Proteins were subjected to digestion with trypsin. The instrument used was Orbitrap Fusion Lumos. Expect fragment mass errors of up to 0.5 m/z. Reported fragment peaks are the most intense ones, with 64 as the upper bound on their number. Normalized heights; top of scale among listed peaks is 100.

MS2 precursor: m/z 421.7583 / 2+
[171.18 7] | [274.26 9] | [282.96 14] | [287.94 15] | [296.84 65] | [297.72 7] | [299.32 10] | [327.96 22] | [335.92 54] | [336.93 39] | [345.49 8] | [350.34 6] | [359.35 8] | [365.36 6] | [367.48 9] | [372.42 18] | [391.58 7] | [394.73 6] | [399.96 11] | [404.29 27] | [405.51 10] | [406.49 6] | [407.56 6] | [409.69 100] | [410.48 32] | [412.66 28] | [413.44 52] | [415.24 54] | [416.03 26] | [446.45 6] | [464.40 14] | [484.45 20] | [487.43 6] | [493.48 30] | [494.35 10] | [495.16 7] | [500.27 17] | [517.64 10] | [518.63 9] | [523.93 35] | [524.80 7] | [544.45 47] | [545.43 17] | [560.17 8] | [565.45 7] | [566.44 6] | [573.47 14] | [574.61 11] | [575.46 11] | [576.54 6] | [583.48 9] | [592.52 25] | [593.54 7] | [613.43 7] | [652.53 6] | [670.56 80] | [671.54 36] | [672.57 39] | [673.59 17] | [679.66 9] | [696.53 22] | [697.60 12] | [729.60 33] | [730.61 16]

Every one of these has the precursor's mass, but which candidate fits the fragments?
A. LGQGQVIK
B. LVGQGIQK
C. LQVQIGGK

LGQGQVIK, option A.

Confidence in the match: high, 99%
Fragment ions: 359.35 -> y3 +VIK; 487.43 -> y4 +Q; 544.45 -> y5 +G; 672.57 -> y6 +Q; 729.60 -> y7 +G; 365.36 -> y7²⁺; 171.18 -> b2 +LG; 299.32 -> b3 +Q; 484.45 -> b5 +GQ; 583.48 -> b6 +V; 696.53 -> b7 +I; 565.45 -> b6-H2O; 545.43 -> y5 iso1; 673.59 -> y6 iso1; 697.60 -> b7 iso1; 730.61 -> y7 iso1